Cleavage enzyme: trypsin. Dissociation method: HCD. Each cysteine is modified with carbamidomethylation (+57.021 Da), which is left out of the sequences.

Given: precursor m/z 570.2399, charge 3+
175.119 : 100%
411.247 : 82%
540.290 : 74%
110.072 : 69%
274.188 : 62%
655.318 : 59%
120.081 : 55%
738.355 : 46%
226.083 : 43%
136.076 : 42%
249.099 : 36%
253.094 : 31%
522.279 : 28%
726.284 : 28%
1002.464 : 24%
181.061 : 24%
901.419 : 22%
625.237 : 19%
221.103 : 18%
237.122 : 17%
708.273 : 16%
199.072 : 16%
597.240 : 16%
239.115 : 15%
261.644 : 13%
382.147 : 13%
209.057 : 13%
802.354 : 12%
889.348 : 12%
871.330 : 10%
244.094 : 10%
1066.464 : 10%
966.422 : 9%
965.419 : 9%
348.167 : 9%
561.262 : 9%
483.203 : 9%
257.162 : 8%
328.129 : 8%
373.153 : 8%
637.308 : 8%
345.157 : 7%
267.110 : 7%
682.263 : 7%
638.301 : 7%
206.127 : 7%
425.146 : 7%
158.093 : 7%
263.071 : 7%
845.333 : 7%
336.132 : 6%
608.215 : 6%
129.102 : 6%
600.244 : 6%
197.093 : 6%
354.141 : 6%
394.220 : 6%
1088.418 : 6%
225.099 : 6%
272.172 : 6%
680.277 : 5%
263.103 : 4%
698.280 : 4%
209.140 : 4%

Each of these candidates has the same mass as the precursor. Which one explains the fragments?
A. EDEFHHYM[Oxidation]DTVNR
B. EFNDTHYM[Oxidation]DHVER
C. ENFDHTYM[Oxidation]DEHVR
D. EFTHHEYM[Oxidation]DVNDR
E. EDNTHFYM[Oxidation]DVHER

Result: C, ENFDHTYM[Oxidation]DEHVR. Per candidate, the matched b and y ions number 1 for A, 6 for B, 10 for C, 1 for D and 6 for E.

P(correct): 0.99
Annotation:
| m/z | ion |
|---|---|
| 175.12 | y1 |
| 274.19 | y2 |
| 411.25 | y3 |
| 206.13 | y3++ |
| 540.29 | y4 |
| 655.32 | y5 |
| 802.35 | y6 |
| 965.42 | y7 |
| 1066.46 | y8 |
| 244.09 | b2 |
| 158.09 | y1-NH3 |
| 257.16 | y2-NH3 |
| 394.22 | y3-NH3 |
| 522.28 | y4-H2O |
| 261.64 | y4-H2O++ |
| 637.31 | y5-H2O |
| 738.36 | y6-CH4SO |
| 901.42 | y7-CH4SO |
| 1002.46 | y8-CH4SO |
| 226.08 | b2-H2O |
| 373.15 | b3-H2O |
| 625.24 | b5-H2O |
| 726.28 | b6-H2O |
| 889.35 | b7-H2O |
| 221.10 | int(HT-H2O) |
| 225.10 | int(DH-CO) |
| 239.12 | int(HT) |
| 249.10 | int(EH-H2O) |
| 253.09 | int(DH) |
| 263.07 | int(M[Oxidation]D) |
| 263.10 | int(FD) |
| 267.11 | int(EH) |
| 336.13 | int(DHT-H2O) |
| 354.14 | int(DHT) |
| 110.07 | Imm-H |
| 120.08 | Imm-F |
| 136.08 | Imm-Y |
| 966.42 | y7 iso1 |